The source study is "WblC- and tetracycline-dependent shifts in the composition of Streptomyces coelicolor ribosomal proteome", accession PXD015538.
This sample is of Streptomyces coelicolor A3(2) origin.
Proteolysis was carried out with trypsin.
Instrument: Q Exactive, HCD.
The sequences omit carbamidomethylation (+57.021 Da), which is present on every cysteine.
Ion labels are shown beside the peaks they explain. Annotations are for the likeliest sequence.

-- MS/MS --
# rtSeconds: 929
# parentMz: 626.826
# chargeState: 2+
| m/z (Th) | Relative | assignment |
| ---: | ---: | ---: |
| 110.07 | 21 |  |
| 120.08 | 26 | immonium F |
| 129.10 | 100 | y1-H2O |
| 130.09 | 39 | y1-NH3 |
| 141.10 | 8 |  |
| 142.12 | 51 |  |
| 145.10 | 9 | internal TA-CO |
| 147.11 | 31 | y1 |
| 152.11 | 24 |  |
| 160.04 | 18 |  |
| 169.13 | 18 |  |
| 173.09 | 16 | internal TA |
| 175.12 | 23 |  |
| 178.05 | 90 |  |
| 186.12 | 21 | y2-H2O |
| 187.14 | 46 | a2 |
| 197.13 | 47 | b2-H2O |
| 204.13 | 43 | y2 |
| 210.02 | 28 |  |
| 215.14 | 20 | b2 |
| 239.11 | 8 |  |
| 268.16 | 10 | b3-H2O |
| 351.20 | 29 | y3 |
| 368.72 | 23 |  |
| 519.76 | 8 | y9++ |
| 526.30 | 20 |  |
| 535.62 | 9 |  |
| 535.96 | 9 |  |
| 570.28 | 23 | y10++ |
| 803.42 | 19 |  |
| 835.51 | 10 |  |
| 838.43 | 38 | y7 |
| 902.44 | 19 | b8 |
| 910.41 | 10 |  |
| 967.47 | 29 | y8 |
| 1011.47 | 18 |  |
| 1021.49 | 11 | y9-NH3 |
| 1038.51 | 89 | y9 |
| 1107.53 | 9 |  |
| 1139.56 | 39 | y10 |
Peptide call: LTAETRTEFGK (99%)
PTMs: none
Chemical formula: C54H89N15O19
Calculated monoisotopic mass: 1251.6459 Da
Backbone bonds with an ion: 7 of 10
Protein's organism: Streptomyces coelicolor
Precursor neutral mass: 1251.637 Da
Order not shown by the fragments: T5-E8